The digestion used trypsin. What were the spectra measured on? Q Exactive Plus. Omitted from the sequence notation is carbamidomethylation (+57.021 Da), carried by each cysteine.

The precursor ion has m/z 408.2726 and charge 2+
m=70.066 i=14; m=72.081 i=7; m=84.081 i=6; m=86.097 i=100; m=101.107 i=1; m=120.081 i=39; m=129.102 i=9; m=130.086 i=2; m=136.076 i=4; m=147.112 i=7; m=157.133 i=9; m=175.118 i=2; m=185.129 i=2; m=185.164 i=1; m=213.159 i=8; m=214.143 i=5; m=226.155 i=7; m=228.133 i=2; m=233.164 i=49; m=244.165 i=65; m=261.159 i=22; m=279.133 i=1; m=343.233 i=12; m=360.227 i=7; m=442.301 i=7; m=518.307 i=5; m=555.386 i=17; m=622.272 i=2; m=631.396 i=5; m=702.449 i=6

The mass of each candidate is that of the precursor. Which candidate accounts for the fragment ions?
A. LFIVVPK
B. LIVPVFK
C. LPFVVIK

A, which is LFIVVPK.

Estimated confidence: very strong, 99%
Marked peaks:
- 147.112: y1
- 244.165: y2
- 343.233: y3
- 442.301: y4
- 555.386: y5
- 702.449: y6
- 261.159: b2
- 129.102: y1-H2O
- 130.086: y1-NH3
- 226.155: y2-H2O
- 233.164: a2
- 185.164: int(IV-CO)
- 213.159: int(IV)
- 360.227: int(FIV)
- 70.066: immonium P
- 72.081: immonium V
- 84.081: immonium K-NH3
- 86.097: immonium L/I
- 101.107: immonium K
- 120.081: immonium F